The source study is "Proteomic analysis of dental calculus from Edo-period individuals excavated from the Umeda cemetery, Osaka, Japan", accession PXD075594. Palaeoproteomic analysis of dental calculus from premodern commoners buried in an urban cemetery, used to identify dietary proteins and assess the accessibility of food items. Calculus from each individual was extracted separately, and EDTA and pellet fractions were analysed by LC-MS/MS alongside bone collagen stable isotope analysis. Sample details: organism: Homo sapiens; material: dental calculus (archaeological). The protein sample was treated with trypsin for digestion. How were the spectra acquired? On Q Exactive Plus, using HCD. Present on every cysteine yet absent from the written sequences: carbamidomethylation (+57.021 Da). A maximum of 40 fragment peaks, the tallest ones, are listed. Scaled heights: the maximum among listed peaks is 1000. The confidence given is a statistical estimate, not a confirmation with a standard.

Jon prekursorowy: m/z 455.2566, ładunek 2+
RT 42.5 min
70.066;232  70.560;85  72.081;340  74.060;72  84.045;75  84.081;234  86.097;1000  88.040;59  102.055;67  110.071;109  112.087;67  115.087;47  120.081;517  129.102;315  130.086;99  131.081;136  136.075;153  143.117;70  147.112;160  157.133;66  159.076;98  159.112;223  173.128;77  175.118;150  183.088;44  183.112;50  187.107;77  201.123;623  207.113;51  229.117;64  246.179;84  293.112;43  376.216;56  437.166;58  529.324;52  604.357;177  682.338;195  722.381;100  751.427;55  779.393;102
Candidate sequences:
- IGRNFFR | 0.50
- GTFTSVAVK | 0.20
- other | 0.30
Another sequence also explains some of the peaks.
Precursor neutral mass: 908.499 Da
Peak identities (first sequence):
70.066;232 [?]  70.560;85 [?]  72.081;340 [?]  74.060;72 [?]  84.045;75 [?]  84.081;234 [?]  86.097;1000 [imm. L/I]  88.040;59 [?]  102.055;67 [?]  110.071;109 [?]  112.087;67 [imm. R-17]  115.087;47 [?]  120.081;517 [imm. F]  129.102;315 [?]  130.086;99 [?]  131.081;136 [?]  136.075;153 [?]  143.117;70 [a2]  147.112;160 [?]  157.133;66 [?]  159.076;98 [?]  159.112;223 [?]  173.128;77 [?]  175.118;150 [y1]  183.088;44 [?]  183.112;50 [?]  187.107;77 [?]  201.123;623 [?]  207.113;51 [?]  229.117;64 [?]  246.179;84 [?]  293.112;43 [?]  376.216;56 [?]  437.166;58 [?]  529.324;52 [?]  604.357;177 [?]  682.338;195 [?]  722.381;100 [y5-17]  751.427;55 [?]  779.393;102 [y6-17]